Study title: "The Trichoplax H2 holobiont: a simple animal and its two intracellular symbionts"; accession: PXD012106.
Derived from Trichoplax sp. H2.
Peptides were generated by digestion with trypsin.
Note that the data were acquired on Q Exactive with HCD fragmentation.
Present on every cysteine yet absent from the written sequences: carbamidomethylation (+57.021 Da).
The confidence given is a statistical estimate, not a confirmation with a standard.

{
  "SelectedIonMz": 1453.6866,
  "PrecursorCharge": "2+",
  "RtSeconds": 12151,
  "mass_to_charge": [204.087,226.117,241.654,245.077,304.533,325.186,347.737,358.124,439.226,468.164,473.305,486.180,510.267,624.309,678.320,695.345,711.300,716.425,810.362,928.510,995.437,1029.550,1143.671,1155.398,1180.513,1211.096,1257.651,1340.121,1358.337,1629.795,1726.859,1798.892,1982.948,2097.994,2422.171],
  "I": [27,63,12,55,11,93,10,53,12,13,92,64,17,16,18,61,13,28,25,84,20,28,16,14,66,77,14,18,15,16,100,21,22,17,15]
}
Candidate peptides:
  (ac)-ADEQPQVNANAPGEGEDITPDKDGGVLK (0.90)
Modified residues: acetylation on the N-terminus; Elemental formula: C121H192N34O49; Monoisotopic mass: 2905.3577 Da; Protein match: peptidylprolyl isomerase (TRIADDRAFT_51478, B3RJB5); Protein positions: 2-29; Measured neutral mass: 2905.359 Da; Residues whose order the peaks leave open: A1-E3, P5-Q6, N10-A11, G13-E16, D17-I18, P20-D21, K22-D23, G24-K28
Peak identities:
473.305 → y5
716.425 → y7
928.510 → y9
1029.550 → y10
1257.651 → y12
1629.795 → y16
1726.859 → y17
1982.948 → y20
1211.096 → y24++
358.124 → b3
486.180 → b4
711.300 → b6
810.362 → b7
995.437 → b9
1180.513 → b11
468.164 → b4-H2O
226.117 → QP internal
245.077 → DE internal
325.186 → PQV internal
439.226 → PQVN internal
510.267 → PQVNA internal
624.309 → PQVNAN internal